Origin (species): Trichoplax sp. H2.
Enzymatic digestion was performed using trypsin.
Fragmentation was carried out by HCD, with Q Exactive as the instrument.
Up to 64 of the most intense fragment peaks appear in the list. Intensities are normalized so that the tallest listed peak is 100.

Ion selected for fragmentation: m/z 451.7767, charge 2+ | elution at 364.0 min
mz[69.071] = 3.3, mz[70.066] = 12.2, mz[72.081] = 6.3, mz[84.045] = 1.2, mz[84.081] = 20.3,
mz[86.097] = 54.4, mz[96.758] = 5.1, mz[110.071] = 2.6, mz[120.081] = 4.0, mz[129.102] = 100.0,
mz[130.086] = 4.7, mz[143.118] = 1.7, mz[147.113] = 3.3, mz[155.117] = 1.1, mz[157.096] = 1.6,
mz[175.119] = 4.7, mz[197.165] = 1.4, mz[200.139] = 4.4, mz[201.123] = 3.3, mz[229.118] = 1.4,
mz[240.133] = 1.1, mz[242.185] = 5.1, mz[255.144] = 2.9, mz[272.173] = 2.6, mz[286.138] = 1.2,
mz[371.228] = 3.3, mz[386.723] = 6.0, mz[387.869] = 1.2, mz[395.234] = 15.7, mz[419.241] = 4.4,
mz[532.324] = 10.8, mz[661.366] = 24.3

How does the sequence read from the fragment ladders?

The precursor m/z of 451.7767 at charge 2+ translates to a neutral mass of 901.539 Da.

We read the y series from the C-terminus, starting from water plus a proton (19.018):
y1 175.119: +156.101 = R
y2 272.173: +97.054 = P
y3 419.241: +147.068 = F
y4 532.324: +113.083 = L/I
y5 661.366: +129.042 = E
End of the y ladder to MH+: 241.18 = possibly K + L/I (order not shown)

b ions, from the N-terminus, starting at a proton (1.007):
b2 242.185: +241.178 = possibly K + L/I (order not shown)
b3 371.228: +129.043 = E

Result: {241.178}ELFPR, incomplete where a mass is shown. Read L as L or I.

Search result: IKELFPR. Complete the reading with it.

IK accounts for the 241.178 gap (calc. 241.179).
Total: 901.539 Da calculated, 901.539 Da from the precursor.

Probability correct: 0.99
Marked peaks: immonium P = 70.066, immonium E-H2O = 84.045, immonium K-NH3 = 84.081, immonium L/I = 86.097, immonium F = 120.081, y1+ = 175.119, b2+ = 242.185, y2-NH3+ = 255.144, y2+ = 272.173, b3+ = 371.228, y6-NH3++ = 386.723, y6++ = 395.234, y3+ = 419.241, y4+ = 532.324, y5+ = 661.366